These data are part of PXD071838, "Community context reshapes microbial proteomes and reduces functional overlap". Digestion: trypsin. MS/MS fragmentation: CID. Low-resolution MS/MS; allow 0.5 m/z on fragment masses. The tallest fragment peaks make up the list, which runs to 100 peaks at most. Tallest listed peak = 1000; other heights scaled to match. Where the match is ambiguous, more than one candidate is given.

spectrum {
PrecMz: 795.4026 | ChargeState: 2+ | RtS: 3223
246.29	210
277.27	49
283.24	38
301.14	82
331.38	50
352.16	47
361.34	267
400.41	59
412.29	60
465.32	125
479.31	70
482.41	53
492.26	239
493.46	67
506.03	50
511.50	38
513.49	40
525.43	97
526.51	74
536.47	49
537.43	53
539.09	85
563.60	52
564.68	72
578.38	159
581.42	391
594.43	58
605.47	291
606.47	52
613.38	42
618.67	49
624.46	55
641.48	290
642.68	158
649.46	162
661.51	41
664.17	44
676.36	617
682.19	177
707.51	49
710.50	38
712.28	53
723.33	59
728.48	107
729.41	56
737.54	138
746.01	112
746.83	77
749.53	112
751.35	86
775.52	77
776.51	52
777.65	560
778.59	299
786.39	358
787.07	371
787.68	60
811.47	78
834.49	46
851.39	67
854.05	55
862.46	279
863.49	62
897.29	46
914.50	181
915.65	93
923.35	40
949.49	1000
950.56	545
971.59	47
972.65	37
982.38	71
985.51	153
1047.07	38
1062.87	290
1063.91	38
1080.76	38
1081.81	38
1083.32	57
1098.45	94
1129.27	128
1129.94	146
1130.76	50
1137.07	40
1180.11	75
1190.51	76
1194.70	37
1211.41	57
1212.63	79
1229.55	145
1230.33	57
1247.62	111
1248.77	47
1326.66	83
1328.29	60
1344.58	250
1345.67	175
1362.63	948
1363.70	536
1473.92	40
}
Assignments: 246.29 = y2 | 361.34 = y3 | 400.41 = b4 | 492.26 = y4 | 493.46 = y4 13C | 605.47 = y5 | 606.47 = y5 13C | 613.38 = a6 | 641.48 = b6 | 676.36 = y6 | 682.19 = y13++ | 710.50 = b7-H2O | 728.48 = b7 | 729.41 = b7 13C | 746.01 = y14++ | 775.52 = y7 | 786.39 = parent-H2O++ | 862.46 = y8 | 863.49 = y8 13C | 914.50 = b9 | 915.65 = b9 13C | 949.49 = y9 | 950.56 = y9 13C | 985.51 = b10 | 1098.45 = b11 | 1190.51 = y11 | 1212.63 = b12-NH3 | 1229.55 = b12 | 1247.62 = y12 | 1248.77 = y12 13C | 1326.66 = b13-H2O | 1344.58 = b13 | 1345.67 = b13 13C | 1362.63 = y13 | 1363.70 = y13 13C
First choice: VQN[Deamidated]GQISSVALMDAR [0.95]
PTMs: deamidation on N3
Monoisotopic mass: 1588.7879 Da
Mass error: +1.7 ppm
Explained intensity: 57%
From protein: Aconitate hydratase (SAMN02745229_03088, A0A1M6B4F6)
Residues: 462-476
Species: Butyrivibrio fibrisolvens
Measured neutral mass: 1588.791 Da
Residues whose order the peaks leave open: Q5-I6, A14-R15